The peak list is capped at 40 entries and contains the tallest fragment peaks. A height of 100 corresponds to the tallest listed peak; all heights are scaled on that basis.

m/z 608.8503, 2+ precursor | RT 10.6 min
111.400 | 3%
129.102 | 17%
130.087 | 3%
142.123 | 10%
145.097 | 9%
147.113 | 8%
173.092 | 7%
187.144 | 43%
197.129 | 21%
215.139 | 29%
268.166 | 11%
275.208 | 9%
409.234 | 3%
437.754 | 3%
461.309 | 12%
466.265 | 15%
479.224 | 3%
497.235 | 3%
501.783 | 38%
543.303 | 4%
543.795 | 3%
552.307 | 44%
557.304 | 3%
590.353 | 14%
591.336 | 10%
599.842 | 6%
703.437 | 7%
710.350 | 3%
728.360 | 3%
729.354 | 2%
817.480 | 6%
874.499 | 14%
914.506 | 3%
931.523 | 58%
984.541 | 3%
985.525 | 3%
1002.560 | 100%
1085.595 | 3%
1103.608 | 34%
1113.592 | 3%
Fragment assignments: y10 (1002.560) | y9 (931.523) | y11(2+) (552.307) | a2 (187.144) | y10(2+) (501.783) | y11 (1103.608) | b2 (215.139) | b2-H2O (197.129) | y1-H2O (129.102) | y9(2+) (466.265) | y8 (874.499) | y5 (590.353) | y4 (461.309) | b3-H2O (268.166) | TA-CO internal (145.097) | y2 (275.208) | y1 (147.113) | TA internal (173.092) | y6 (703.437) | y7 (817.480) | parent-H2O(2+) (599.842) | y11-H2O(2+) (543.303) | y10-NH3 (985.525) | y1-NH3 (130.087) | y8(2+) (437.754) | y11-NH3(2+) (543.795) | y11-H2O (1085.595) | b6-NH3 (497.235) | y10-H2O (984.541)
Ranked matches:
1) ITAGGNIESVKK, confident
Chemical formula: C52H93N15O18 | Error: +3.1 ppm | Intensity explained: 92% | Backbone bonds with an ion: 10 of 11 | Protein: Probable GTP 3',8-cyclase (moaA, Q6LZQ3) | Protein positions: 127-138 | Protein's organism: Methanococcus maripaludis

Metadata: Species in the dataset: Nitratidesulfovibrio vulgaris str. Hildenborough and Methanococcus maripaludis S2. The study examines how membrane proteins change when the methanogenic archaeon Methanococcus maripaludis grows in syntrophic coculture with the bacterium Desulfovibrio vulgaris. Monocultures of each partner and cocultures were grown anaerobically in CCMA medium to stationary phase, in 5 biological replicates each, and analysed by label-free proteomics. Conditions of this sample: treatment: monoculture; material: whole cells; medium: CCMA medium, anaerobic, 37 °C; time: stationary phase. Digestion protease: trypsin. Fragment spectra were generated by HCD and measured on Orbitrap Exploris 480.